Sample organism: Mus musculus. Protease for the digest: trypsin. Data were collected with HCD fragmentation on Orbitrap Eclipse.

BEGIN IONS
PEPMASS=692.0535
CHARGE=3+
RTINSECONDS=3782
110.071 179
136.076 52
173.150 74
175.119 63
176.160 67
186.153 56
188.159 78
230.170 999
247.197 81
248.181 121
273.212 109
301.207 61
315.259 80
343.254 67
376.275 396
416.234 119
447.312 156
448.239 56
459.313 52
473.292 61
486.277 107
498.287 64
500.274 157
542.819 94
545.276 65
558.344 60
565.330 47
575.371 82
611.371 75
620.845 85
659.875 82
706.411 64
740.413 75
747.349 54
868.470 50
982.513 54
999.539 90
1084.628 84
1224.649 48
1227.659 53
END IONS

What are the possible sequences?
[TMT6plex]-ERLEQNLQQMQAK[TMT6plex], 99%

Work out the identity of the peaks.
230.170 -> intact tag, 376.275 -> y1, 447.312 -> y2, 498.287 -> b2-NH3, 500.274 -> b6++, 558.344 -> y3-NH3, 575.371 -> y3, 611.371 -> b3-NH3, 620.845 -> b8++, 706.411 -> y4, 740.413 -> b4-NH3, 868.470 -> b5-NH3, 982.513 -> b6-NH3, 999.539 -> b6

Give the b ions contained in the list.
b6 and b8.

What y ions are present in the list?
y1, y2, y3 and y4.

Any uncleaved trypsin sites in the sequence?
Yes; the enzyme missed 1, after R2.

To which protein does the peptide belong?
Nucleoprotein TPR (Tpr, F6ZDS4), residues 1358 to 1370.